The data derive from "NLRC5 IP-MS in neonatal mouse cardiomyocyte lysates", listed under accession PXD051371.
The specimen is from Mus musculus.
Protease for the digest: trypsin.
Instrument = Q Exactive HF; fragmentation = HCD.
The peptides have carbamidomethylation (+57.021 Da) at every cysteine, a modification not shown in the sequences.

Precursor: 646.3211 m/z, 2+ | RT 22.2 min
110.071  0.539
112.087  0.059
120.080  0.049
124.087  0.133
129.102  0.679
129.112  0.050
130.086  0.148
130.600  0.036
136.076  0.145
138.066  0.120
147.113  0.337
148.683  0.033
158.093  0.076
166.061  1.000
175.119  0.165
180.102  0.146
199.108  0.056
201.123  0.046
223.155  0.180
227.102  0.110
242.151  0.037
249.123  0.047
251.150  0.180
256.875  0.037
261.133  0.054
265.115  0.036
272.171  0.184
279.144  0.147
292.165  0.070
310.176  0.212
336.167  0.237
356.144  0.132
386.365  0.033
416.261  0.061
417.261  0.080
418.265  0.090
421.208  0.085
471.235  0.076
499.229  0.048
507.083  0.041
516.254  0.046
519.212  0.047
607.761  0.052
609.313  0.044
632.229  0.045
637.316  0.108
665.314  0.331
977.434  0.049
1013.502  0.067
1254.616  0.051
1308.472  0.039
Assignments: y1 (147.113) | y2 (310.176) | y5 (665.314) | y8 (1013.502) | b1 (166.061) | b2 (279.144) | b3 (336.167) | b4 (499.229) | y1-H2O (129.102) | y1-NH3 (130.086) | y2-H2O (292.165) | y3-H2O (421.208) | b2-H2O (261.133) | b5-H2O (609.313) | a1 (138.066) | a2 (251.150) | a4 (471.235) | precursor-H2O^2 (637.316) | int(PE-CO) (199.108) | int(PE) (227.102) | int(PEE) (356.144) | imm(H) (110.071) | imm(Y) (136.076)
Sequence: (+27.99)-HLGYKPEEYK - 90%
Calculated mass: 1290.6245 Da
Explained intensity: 72%
Bond coverage: 7 of 9
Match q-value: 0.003
Species: Mus musculus
Precursor neutral mass: 1290.628 Da